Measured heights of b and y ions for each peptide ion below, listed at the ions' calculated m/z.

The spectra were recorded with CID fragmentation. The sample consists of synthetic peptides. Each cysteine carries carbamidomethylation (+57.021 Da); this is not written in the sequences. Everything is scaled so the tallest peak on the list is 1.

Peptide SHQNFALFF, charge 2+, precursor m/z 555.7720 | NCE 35
166.086 0.09 = y1
234.104 0.02 = b4++
307.638 0.01 = b5++
313.155 0.61 = y2
343.156 0.01 = b6++
353.157 0.01 = b3
399.698 0.07 = b7++
426.239 0.10 = y3
467.200 0.03 = b4
473.233 1.00 = b8++
497.276 0.09 = y4
512.256 0.04 = y8++
614.268 0.10 = b5
644.344 0.01 = y5
685.305 0.14 = b6
758.387 0.01 = y6
798.389 0.76 = b7
886.446 0.01 = y7
945.458 0.27 = b8

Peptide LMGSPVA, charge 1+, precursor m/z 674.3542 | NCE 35
189.123 0.01 = y2
245.132 0.01 = b2
286.176 0.41 = y3
302.153 0.01 = b3
373.208 0.03 = y4
389.185 0.03 = b4
430.230 0.20 = y5
486.238 0.04 = b5
561.270 0.02 = y6
585.307 1.00 = b6

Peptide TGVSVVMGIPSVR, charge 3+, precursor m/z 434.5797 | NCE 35
159.076 0.01 = b2
175.119 0.01 = y1
181.113 0.01 = y3++
229.640 0.09 = y4++
258.145 0.01 = b3
274.187 0.01 = y2
286.182 0.02 = y5++
314.692 0.02 = y6++
345.177 0.01 = b4
361.219 0.01 = y3
380.213 0.05 = y7++
444.245 0.03 = b5
458.272 1.00 = y4
479.281 0.01 = y9++
522.797 0.04 = y10++
543.314 0.06 = b6
571.356 0.02 = y5
572.331 0.03 = y11++
600.842 0.03 = y12++
628.378 0.05 = y6
674.354 0.03 = b7
731.376 0.34 = b8
759.418 0.01 = y7
844.460 0.05 = b9
858.487 0.01 = y8
1028.544 0.01 = b11

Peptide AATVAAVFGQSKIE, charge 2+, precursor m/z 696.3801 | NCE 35
244.129 0.01 = b3
261.145 0.17 = y2
343.198 0.01 = b4
389.239 0.04 = y3
414.235 0.02 = b5
454.248 0.01 = y8++
476.271 0.03 = y4
485.272 0.04 = b6
525.285 0.01 = y10++
566.311 0.52 = b12++
584.340 0.20 = b7
604.330 0.03 = y5
622.854 1.00 = b13++
625.343 0.02 = y12++
661.352 0.09 = y6
731.409 0.05 = b8
788.430 0.02 = b9
808.420 0.08 = y7
907.488 0.03 = y8
916.489 0.06 = b10
978.525 0.03 = y9
1003.521 0.09 = b11
1049.563 0.02 = y10
1131.616 0.79 = b12
1148.631 0.01 = y11
1244.700 0.11 = b13
1249.679 0.01 = y12

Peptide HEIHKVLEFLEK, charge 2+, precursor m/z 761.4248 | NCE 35
267.109 0.38 = b2
276.155 0.09 = y2
380.193 0.25 = b3
389.239 0.16 = y3
503.303 0.04 = y8++
517.252 0.26 = b4
536.308 0.55 = y4
567.309 0.13 = b9++
571.832 0.07 = y9++
623.851 0.14 = b10++
628.374 0.12 = y10++
645.347 0.29 = b5
665.350 0.28 = y5
688.372 1.00 = b11++
692.895 0.34 = y11++
744.415 0.31 = b6
778.435 0.34 = y6
857.499 0.23 = b7
877.503 0.59 = y7
986.542 0.46 = b8
1005.598 0.50 = y8
1133.610 0.16 = b9
1142.657 0.77 = y9
1246.694 0.33 = b10
1255.741 0.96 = y10
1375.737 0.12 = b11
1384.783 0.08 = y11

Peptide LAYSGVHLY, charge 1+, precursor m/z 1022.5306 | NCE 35
295.165 0.01 = y2
348.192 0.01 = b3
432.224 0.18 = y3
435.224 0.01 = b4
492.245 0.01 = b5
531.293 0.01 = y4
588.314 0.04 = y5
591.314 0.05 = b6
675.346 0.08 = y6
728.373 0.47 = b7
838.409 0.11 = y7
841.457 1.00 = b8
909.446 0.01 = y8

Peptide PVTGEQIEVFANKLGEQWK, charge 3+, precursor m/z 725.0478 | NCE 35
231.129 0.01 = y3++
298.176 0.17 = b3
324.161 0.01 = y5++
333.192 0.12 = y2
355.198 0.04 = b4
380.703 0.01 = y6++
461.251 0.18 = y3
484.240 0.11 = b5
501.772 0.08 = y8++
537.291 0.13 = y9++
590.293 0.08 = y4
610.825 0.22 = y10++
612.299 0.18 = b6
647.315 0.58 = y5
660.359 0.33 = y11++
707.372 0.13 = b13++
724.880 0.01 = y12++
725.383 0.01 = b7
760.399 0.58 = y6
763.914 0.06 = b14++
781.422 0.30 = y13++
792.425 0.01 = b15++
854.425 0.21 = b8
856.946 0.09 = b16++
888.494 0.14 = y7
920.976 0.09 = b17++
953.494 0.26 = b9
1002.537 0.22 = y8
1014.015 0.08 = b18++
1038.542 1.00 = y18++
1073.574 0.18 = y9
1100.562 0.07 = b10
1171.599 0.05 = b11
1220.642 0.21 = y10
1285.642 0.05 = b12
1319.711 0.08 = y11
1413.737 0.01 = b13
1448.753 0.06 = y12
1526.821 0.01 = b14
1561.837 0.02 = y13
1712.885 0.01 = b16

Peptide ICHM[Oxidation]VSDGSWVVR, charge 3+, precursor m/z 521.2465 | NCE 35
175.119 0.09 = y1
187.132 0.07 = y3++
206.094 0.01 = b3++
274.122 0.33 = b2
274.187 0.33 = y2
279.612 0.03 = b4++
280.171 0.22 = y4++
323.687 0.08 = y5++
329.146 0.22 = b5++
352.198 0.04 = y6++
372.662 0.24 = b6++
373.256 1.00 = y3
409.711 0.03 = y7++
411.181 0.07 = b3
430.175 0.43 = b7++
453.227 0.11 = y8++
458.686 0.20 = b8++
502.202 0.33 = b9++
502.762 0.33 = y9++
558.216 0.07 = b4
559.335 0.82 = y4
576.279 0.10 = y10++
595.242 0.18 = b10++
644.776 0.18 = b11++
644.809 0.18 = y11++
646.367 0.22 = y5
657.285 0.16 = b5
694.310 0.09 = b12++
703.389 0.41 = y6
724.824 0.27 = y12++
744.317 0.08 = b6
818.416 0.39 = y7
859.344 0.08 = b7
905.448 0.20 = y8
916.365 0.08 = b8
1003.397 0.10 = b9
1004.516 0.06 = y9
1151.551 0.01 = y10
1189.476 0.01 = b10
1288.545 0.01 = b11
1288.610 0.01 = y11

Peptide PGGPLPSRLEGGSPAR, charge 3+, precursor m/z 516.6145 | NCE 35
155.081 0.03 = b2
172.108 0.01 = y3++
175.119 0.01 = y1
212.103 0.06 = b3
244.135 0.01 = y5++
246.156 0.01 = y2
309.156 0.01 = b4
337.167 0.01 = y7++
343.209 0.02 = y3
381.716 0.02 = b8++
422.240 0.11 = b5
430.241 0.01 = y4
438.259 0.02 = b9++
487.262 0.03 = y5
502.780 0.11 = b10++
515.275 0.01 = y10++
519.293 0.01 = b6
531.291 0.01 = b11++
544.284 0.11 = y6
563.802 0.54 = y11++
603.317 0.02 = b13++
606.325 0.01 = b7
620.344 0.09 = y12++
651.844 0.01 = b14++
668.870 0.39 = y13++
673.326 0.03 = y7
687.362 0.02 = b15++
697.381 0.77 = y14++
725.892 1.00 = y15++
762.426 0.01 = b8
786.410 0.02 = y8
875.510 0.01 = b9
1004.552 0.01 = b10
1061.574 0.01 = b11
1118.595 0.01 = b12
1126.596 0.01 = y11
1205.627 0.01 = b13

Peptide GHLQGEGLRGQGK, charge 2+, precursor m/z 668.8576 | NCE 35
195.088 0.21 = b2
204.134 0.04 = y2
308.172 0.54 = b3
329.703 0.01 = y6++
332.193 0.01 = y3
389.214 0.16 = y4
436.230 0.20 = b4
474.754 0.02 = b9++
493.252 0.12 = b5
503.265 0.03 = b10++
515.275 0.01 = y10++
545.315 0.22 = y5
567.294 0.26 = b11++
571.817 0.47 = y11++
595.805 0.24 = b12++
622.294 0.38 = b6
640.347 0.14 = y12++
658.399 0.06 = y6
679.316 0.04 = b7
715.421 0.66 = y7
792.400 0.16 = b8
844.464 0.12 = y8
901.485 1.00 = y9
948.501 0.19 = b9
1005.522 0.04 = b10
1029.544 0.65 = y10
1133.581 0.17 = b11
1142.628 0.60 = y11
1190.603 0.03 = b12

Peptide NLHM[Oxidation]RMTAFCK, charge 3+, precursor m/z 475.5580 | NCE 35
147.113 0.02 = y1
154.075 0.01 = y2++
183.100 0.03 = b3++
228.134 0.05 = b2
263.128 0.01 = y4++
307.143 0.02 = y2
313.652 0.01 = y5++
365.193 0.05 = b3
400.189 0.54 = b6++
450.713 0.08 = b7++
454.212 0.86 = y3
457.223 0.28 = y7++
486.231 0.04 = b8++
512.229 0.02 = b4
525.249 0.03 = y4
530.740 0.39 = y8++
559.765 0.04 = b9++
599.270 1.00 = y9++
626.297 0.07 = y5
639.781 0.06 = b10++
655.812 0.05 = y10++
668.330 0.01 = b5
757.337 0.01 = y6
900.418 0.01 = b7
913.438 0.01 = y7
971.455 0.01 = b8
1060.474 0.01 = y8
1118.523 0.01 = b9

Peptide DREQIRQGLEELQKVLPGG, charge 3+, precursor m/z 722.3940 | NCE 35
230.114 0.09 = y3
265.122 0.01 = b4++
272.135 0.01 = b2
343.198 0.03 = y4
399.714 0.01 = b6++
401.178 0.01 = b3
406.255 0.01 = y8++
442.266 0.01 = y5
463.744 0.01 = b7++
492.254 0.01 = b8++
529.237 0.01 = b4
535.298 0.01 = y10++
548.797 0.01 = b9++
570.361 0.01 = y6
613.318 0.06 = b10++
620.351 0.01 = y12++
642.321 0.01 = b5
677.839 0.07 = b11++
684.380 0.17 = y13++
698.420 0.01 = y7
734.381 0.02 = b12++
762.431 0.01 = y14++
798.410 0.08 = b13++
798.422 0.08 = b6
811.504 0.01 = y8
818.973 0.01 = y15++
862.458 0.14 = b14++
911.992 0.18 = b15++
926.480 0.01 = b7
940.546 0.01 = y9
947.523 0.01 = y17++
968.534 1.00 = b16++
983.502 0.01 = b8
1025.574 0.01 = y18++
1045.571 0.01 = b18++
1069.589 0.01 = y10
1096.586 0.01 = b9
1182.673 0.01 = y11
1225.628 0.01 = b10
1239.694 0.01 = y12
1354.671 0.01 = b11
1367.753 0.01 = y13
1467.755 0.01 = b12

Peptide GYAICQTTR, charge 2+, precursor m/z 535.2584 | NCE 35
175.119 0.03 = y1
221.092 0.19 = b2
253.140 0.01 = y4++
276.167 0.09 = y2
292.129 0.45 = b3
333.155 0.06 = y5++
377.214 0.29 = y3
389.697 0.15 = y6++
405.213 0.24 = b4
425.216 0.34 = y7++
505.273 0.17 = y4
506.748 0.04 = y8++
565.244 0.08 = b5
665.304 1.00 = y5
693.302 0.05 = b6
778.388 0.43 = y6
794.350 0.06 = b7
849.425 0.33 = y7
895.398 0.04 = b8